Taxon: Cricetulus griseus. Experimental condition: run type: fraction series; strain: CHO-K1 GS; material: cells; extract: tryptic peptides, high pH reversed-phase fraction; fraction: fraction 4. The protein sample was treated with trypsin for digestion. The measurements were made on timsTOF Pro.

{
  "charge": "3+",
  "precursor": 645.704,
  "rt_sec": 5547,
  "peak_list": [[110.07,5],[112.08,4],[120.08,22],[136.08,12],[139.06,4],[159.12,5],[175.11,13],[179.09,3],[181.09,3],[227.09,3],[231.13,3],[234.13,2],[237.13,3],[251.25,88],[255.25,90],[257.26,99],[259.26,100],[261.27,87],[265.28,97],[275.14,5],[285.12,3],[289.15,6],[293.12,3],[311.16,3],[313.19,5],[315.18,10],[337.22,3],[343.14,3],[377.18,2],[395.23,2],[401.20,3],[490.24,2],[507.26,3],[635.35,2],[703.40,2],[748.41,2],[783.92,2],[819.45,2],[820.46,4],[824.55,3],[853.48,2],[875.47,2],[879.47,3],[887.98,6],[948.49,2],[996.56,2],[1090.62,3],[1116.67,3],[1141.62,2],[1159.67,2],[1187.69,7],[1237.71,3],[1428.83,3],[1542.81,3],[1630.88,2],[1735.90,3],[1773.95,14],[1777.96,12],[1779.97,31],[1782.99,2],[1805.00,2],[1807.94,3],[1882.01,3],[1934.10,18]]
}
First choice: [+304.2071]-SK[+304.2071]YEALQNFAR
Conf.: probable
Modified residues: a TMTpro tag on the N-terminus and a TMTpro tag on K2
Share of listed intensity explained: 7%
Bond coverage: 5 of 10
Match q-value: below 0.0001
Peak assignments: imm(F) (120.08) | imm(Y) (136.08) | b5 (1187.69) | b7 (1428.83) | b2 (824.55) | y4 (507.26) | y7 (819.45) | y6 (748.41) | y4-NH3 (490.24) | y8 (948.49)